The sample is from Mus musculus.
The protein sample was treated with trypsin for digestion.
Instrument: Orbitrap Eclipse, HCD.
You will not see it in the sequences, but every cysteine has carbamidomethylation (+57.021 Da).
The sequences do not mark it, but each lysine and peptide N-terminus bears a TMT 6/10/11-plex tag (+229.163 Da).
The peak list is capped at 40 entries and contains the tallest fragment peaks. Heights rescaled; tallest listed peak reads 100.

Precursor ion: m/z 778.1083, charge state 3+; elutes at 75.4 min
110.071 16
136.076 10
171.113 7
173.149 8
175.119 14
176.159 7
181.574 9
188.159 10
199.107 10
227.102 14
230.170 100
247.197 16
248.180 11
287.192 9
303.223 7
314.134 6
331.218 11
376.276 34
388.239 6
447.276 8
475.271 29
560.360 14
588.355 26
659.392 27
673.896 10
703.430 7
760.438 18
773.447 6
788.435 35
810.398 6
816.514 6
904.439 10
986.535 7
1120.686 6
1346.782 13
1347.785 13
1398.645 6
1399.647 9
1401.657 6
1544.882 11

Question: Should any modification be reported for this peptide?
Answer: Negative.

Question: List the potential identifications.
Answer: TGSIAEPTPESSILSTRK - 0.99

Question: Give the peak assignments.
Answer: 171.113 int. PT-CO, 199.107 int. PT, 227.102 int. EP, 230.170 whole tag, 303.223 a1, 314.134 int. PES, 331.218 b1, 376.276 y1, 388.239 b2, 447.276 a3, 475.271 b3, 560.360 a4, 588.355 b4, 659.392 b5, 673.896 y10++, 703.430 y4-NH3, 760.438 a6, 788.435 b6, 816.514 y5-NH3, 986.535 b8, 1120.686 y8, 1346.782 y10, 1347.785 y10 13C, 1544.882 y12

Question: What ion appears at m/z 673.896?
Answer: mz=673.896; ion=y10++; description=the last 10 residues (PESSILSTRK), charge 2+

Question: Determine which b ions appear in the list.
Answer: b1, b2, b3, b4, b5, b6 and b8.

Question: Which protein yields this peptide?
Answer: Calmin (Clmn, Q8C5W0), residues 395 to 412.

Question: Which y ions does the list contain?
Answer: y1, y8, y10 and y12.